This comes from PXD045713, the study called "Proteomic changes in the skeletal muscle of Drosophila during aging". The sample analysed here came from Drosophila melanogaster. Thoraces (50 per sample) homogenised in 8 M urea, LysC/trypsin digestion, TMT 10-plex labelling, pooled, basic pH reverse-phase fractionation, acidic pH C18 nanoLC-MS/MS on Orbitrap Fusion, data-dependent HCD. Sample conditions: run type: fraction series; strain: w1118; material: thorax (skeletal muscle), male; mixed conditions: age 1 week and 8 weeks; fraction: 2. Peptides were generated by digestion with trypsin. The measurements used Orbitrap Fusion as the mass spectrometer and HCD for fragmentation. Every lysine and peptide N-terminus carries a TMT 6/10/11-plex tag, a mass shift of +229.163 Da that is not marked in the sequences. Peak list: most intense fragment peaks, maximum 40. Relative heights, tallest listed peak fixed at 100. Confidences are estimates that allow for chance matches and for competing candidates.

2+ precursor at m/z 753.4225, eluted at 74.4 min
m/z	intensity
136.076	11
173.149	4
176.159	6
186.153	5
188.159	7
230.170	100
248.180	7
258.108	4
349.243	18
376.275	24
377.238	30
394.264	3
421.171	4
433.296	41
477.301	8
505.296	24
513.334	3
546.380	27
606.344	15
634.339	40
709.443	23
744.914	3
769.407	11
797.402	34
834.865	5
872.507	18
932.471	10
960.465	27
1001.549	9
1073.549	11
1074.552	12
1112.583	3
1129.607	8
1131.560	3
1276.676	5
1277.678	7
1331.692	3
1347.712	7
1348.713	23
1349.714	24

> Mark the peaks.
376.275: y1, 433.296: y2, 546.380: y3, 709.443: y4, 872.507: y5, 1001.549: y6, 1129.607: y7, 377.238: b1, 505.296: b2, 634.339: b3, 797.402: b4, 960.465: b5, 1073.549: b6, 349.243: a1, 477.301: a2, 606.344: a3, 769.407: a4, 932.471: a5, 744.914: precursor-NH3²⁺, 258.108: internal-QE, 421.171: internal-QEY, 136.076: imm Y, 230.170: tag ion, 1074.552: b6 M+1

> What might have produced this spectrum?
FQEYYLGK, probability 0.99

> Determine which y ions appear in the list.
y1, y2, y3, y4, y5, y6 and y7.

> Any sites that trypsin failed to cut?
No site was missed.

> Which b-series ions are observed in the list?
b1, b2, b3, b4, b5 and b6.